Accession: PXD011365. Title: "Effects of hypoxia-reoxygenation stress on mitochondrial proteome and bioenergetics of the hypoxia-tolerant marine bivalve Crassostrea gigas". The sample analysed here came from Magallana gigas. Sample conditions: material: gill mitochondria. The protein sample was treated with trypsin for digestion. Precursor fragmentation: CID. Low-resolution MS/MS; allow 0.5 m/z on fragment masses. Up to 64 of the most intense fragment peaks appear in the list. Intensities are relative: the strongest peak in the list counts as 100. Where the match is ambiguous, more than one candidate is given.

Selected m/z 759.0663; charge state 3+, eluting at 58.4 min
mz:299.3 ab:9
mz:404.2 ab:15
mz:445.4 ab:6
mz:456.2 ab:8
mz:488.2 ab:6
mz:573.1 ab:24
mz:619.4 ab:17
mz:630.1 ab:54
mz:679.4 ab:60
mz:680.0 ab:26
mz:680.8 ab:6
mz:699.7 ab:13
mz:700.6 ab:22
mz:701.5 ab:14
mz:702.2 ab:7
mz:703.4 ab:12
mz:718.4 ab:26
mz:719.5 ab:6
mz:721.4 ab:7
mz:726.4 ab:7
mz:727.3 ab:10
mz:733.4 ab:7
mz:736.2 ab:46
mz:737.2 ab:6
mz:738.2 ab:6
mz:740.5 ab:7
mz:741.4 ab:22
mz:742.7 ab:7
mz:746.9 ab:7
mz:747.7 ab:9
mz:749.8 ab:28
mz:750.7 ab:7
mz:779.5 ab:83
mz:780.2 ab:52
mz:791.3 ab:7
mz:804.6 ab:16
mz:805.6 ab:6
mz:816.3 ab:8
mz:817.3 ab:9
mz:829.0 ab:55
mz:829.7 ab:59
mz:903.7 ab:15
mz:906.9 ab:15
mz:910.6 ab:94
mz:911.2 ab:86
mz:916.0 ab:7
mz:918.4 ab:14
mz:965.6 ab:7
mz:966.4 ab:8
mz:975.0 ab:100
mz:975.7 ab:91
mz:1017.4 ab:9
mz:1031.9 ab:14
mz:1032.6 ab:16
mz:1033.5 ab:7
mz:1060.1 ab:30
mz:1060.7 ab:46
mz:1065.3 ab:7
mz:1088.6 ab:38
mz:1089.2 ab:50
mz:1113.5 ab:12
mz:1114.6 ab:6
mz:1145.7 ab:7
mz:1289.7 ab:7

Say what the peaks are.
a4 = 299.3; y4 = 445.4; b5 = 456.2; y10^2 = 573.1; b6 = 619.4; y11^2 = 630.1; y12^2 or b13^2 = 679.4; b7 = 718.4; b7+i = 719.5; y13^2 = 736.2; y14^2 = 779.5; y7 = 817.3; y15^2 = 829.0; b17-H2O^2 = 906.9; y16^2 = 910.6; b17^2 = 916.0; y8 or b9 = 918.4; b18^2 = 965.6; y17^2 = 975.0; b10 = 1017.4; y18^2 = 1031.9; y19^2 = 1060.1; b20^2 = 1065.3; y20^2 = 1088.6; b11-H2O = 1113.5

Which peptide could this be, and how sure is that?
VGGLEYVSLVNPETKEDVAQK, almost certain

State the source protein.
Staphylococcal nuclease domain-containing protein 1 (CGI_10026535, K1R512), residues 1002 to 1022; number of other genes with the same peptide: 2.

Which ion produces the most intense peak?
That peak, m/z 975.0, is y17^2: the last 17 residues (EYVSLVNPETKEDVAQK), charge 2+.

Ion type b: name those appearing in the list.
b5, b6, b7, b10, b17, b18 and b20.